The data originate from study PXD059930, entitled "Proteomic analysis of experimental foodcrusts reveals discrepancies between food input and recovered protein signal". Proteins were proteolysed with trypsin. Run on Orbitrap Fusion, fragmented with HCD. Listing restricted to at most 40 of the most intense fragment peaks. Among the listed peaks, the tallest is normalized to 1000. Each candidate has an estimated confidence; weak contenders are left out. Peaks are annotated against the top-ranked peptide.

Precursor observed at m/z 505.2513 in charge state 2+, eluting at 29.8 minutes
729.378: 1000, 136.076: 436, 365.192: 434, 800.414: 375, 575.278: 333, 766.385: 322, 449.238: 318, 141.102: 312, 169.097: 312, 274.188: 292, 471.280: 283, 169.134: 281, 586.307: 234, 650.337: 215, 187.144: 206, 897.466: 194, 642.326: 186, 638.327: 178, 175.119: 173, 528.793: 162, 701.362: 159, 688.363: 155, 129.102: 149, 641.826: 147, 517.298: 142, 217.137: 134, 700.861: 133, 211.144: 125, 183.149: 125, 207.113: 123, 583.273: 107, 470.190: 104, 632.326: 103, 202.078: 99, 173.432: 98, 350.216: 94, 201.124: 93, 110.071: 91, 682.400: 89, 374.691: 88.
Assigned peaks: 136.076 (immonium Y), 175.119 (y1), 274.188 (y2), 575.278 (y5), 688.363 (y6)
Interpretation: SAYIGEDVR
Confidence: 98%
Competing matches: none
PTMs: none | Calculated monoisotopic mass: 1008.4876 Da | Explained intensity: 16% | Backbone bonds with an ion: 4 of 8 | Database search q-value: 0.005 | Protein: Titin isoform X1 (ttn.2, A0A1S3PNJ9) | Measured neutral mass: 1008.488 Da | Stretches of unproven order: S1-Y3, G5-D7
Another precursor seems to contribute: IPAPDEQLK (2+), giving 211.144 (b2), 517.298 (y4), 632.326 (y5), 729.378 (y6), 800.414 (y7), 897.466 (y8)